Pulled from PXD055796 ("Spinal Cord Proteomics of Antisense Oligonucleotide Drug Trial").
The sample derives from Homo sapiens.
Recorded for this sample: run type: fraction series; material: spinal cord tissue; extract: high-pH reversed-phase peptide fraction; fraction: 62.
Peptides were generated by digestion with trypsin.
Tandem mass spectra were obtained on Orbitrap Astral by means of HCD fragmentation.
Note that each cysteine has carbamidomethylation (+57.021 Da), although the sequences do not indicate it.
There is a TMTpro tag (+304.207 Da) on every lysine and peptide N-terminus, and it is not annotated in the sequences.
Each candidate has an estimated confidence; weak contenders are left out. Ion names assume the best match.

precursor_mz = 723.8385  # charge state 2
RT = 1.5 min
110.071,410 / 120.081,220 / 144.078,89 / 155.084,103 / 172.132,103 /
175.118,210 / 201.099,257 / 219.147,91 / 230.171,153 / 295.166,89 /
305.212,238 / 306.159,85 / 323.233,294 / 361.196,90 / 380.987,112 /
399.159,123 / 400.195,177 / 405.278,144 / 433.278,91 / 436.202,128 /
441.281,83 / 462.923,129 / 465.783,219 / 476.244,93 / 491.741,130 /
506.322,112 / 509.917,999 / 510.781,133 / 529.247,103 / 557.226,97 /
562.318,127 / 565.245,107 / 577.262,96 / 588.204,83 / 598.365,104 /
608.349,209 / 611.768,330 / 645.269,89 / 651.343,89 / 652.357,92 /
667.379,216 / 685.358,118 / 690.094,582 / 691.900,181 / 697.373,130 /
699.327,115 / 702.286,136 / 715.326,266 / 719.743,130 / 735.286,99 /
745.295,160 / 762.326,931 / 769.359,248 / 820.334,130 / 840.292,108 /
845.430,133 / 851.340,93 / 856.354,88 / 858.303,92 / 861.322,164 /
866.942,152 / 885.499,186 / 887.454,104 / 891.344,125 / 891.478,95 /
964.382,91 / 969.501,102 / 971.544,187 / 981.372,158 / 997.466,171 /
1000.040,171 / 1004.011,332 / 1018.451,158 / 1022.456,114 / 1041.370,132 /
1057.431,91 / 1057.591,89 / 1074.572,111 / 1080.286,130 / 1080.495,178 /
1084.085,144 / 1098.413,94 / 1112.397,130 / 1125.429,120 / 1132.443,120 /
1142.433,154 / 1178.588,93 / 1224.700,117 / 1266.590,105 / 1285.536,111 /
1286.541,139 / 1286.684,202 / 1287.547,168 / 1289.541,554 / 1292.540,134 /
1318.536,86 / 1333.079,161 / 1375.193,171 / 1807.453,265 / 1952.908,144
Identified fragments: y1 +R = 175.12, y2 +M = 306.16, y6 = 762.33, b1 +Q = 433.28, b3 +HD = 685.36, y4-NH3 = 557.23, y6-NH3 = 745.30, b4-NH3 2+ = 400.20, a1 = 405.28, precursor-NH3 2+ = 715.33, imm H = 110.07, whole tag = 305.21
ID: QHDMGHMMR, probability 95%
PTMs: only the fixed ones
Formula: C52[13C]7H96N18[15N]2O16S3
Calculated monoisotopic mass: 1445.6651 Da
Precursor mass error: -1.8 ppm
Explained intensity: 17%
Species: Homo sapiens
Neutral mass: 1445.662 Da
Residues whose order the peaks leave open: H2-D3, M4-M7